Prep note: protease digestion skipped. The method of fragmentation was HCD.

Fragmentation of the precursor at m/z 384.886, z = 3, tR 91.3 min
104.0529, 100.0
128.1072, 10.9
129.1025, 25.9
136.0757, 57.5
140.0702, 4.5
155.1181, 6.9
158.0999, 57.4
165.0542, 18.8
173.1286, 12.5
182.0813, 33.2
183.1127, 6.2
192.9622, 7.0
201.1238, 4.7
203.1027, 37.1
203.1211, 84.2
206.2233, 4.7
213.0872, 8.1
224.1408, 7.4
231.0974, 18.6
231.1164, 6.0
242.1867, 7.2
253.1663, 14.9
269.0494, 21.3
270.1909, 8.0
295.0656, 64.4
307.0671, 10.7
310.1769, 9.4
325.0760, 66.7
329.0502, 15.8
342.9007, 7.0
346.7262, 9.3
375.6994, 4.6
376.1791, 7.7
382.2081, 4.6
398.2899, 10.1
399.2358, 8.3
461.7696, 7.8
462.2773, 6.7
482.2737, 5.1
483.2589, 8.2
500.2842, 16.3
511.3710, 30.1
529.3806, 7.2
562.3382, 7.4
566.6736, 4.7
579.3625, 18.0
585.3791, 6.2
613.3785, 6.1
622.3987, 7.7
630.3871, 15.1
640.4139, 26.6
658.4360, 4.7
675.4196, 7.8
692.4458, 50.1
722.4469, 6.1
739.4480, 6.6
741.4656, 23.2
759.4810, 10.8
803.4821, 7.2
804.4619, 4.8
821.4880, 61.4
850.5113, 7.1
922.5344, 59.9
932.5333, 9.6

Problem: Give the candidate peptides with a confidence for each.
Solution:
- MVTEIRLKY 0.99

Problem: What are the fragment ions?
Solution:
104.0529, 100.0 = imm. M
128.1072, 10.9 = ?
129.1025, 25.9 = ?
136.0757, 57.5 = imm. Y
140.0702, 4.5 = ?
155.1181, 6.9 = ?
158.0999, 57.4 = ?
165.0542, 18.8 = ?
173.1286, 12.5 = internal VT-28
182.0813, 33.2 = y1
183.1127, 6.2 = internal VT-18
192.9622, 7.0 = ?
201.1238, 4.7 = internal VT
203.1027, 37.1 = internal TE-28
203.1211, 84.2 = a2
206.2233, 4.7 = ?
213.0872, 8.1 = internal TE-18
224.1408, 7.4 = ?
231.0974, 18.6 = internal TE
231.1164, 6.0 = b2
242.1867, 7.2 = internal LK
253.1663, 14.9 = ?
269.0494, 21.3 = ?
270.1909, 8.0 = internal IR
295.0656, 64.4 = ?
307.0671, 10.7 = ?
310.1769, 9.4 = y2
325.0760, 66.7 = ?
329.0502, 15.8 = ?
342.9007, 7.0 = ?
346.7262, 9.3 = y5^2
375.6994, 4.6 = ?
376.1791, 7.7 = ?
382.2081, 4.6 = ?
398.2899, 10.1 = internal RLK
399.2358, 8.3 = internal EIR
461.7696, 7.8 = y7^2
462.2773, 6.7 = ?
482.2737, 5.1 = ?
483.2589, 8.2 = ?
500.2842, 16.3 = internal TEIR
511.3710, 30.1 = internal IRLK
529.3806, 7.2 = ?
562.3382, 7.4 = y4-17
566.6736, 4.7 = ?
579.3625, 18.0 = y4
585.3791, 6.2 = ?
613.3785, 6.1 = ?
622.3987, 7.7 = ?
630.3871, 15.1 = ?
640.4139, 26.6 = ?
658.4360, 4.7 = ?
675.4196, 7.8 = y5-17
692.4458, 50.1 = y5
722.4469, 6.1 = ?
739.4480, 6.6 = ?
741.4656, 23.2 = ?
759.4810, 10.8 = ?
803.4821, 7.2 = y6-18
804.4619, 4.8 = y6-17
821.4880, 61.4 = y6
850.5113, 7.1 = ?
922.5344, 59.9 = y7
932.5333, 9.6 = ?

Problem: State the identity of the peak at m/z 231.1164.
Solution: The peak at m/z 231.1164 belongs to b2, i.e. the first 2 residues (MV), charge 1+.

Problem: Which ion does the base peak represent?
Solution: The ion observed at m/z 104.0529 is imm. M. It represents the immonium ion of methionine.

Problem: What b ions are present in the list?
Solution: b2.